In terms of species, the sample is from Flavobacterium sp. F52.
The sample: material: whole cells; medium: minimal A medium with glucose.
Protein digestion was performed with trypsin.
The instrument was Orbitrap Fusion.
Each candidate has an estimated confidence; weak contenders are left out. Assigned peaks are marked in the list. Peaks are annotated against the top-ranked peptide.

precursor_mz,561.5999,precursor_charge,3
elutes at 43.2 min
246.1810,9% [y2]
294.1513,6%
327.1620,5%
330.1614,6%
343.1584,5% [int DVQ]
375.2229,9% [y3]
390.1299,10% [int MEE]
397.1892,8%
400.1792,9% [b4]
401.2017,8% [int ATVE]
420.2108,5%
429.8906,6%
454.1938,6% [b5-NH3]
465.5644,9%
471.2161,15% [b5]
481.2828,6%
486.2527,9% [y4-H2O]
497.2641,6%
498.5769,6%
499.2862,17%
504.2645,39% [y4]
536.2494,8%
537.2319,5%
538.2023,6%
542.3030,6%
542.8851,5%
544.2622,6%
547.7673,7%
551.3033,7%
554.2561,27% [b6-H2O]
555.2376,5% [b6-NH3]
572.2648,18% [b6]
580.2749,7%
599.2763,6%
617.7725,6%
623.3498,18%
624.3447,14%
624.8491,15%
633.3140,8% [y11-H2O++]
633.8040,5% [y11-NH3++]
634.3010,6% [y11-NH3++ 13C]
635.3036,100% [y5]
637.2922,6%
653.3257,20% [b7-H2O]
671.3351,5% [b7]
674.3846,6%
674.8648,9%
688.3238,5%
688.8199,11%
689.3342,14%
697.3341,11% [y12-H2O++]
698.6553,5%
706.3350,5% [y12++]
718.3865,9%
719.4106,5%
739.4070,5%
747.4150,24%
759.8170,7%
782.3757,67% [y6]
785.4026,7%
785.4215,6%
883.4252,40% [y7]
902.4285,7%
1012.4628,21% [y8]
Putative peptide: GDVQATVETFMEEVK
Chance of being right: 99%
Could also be: nothing close
Modified residues: none
Formula: C72H115N17O27S
Share of listed intensity explained: 59%
Cleavages seen: 11 of 14
Protein: DNA-binding protein HU (BB050_01085, A0A1G5AT11)
Residues: 19-33
Measured neutral mass: 1681.778 Da
Order not fixed by the main ion series: G1-V3, V14-K15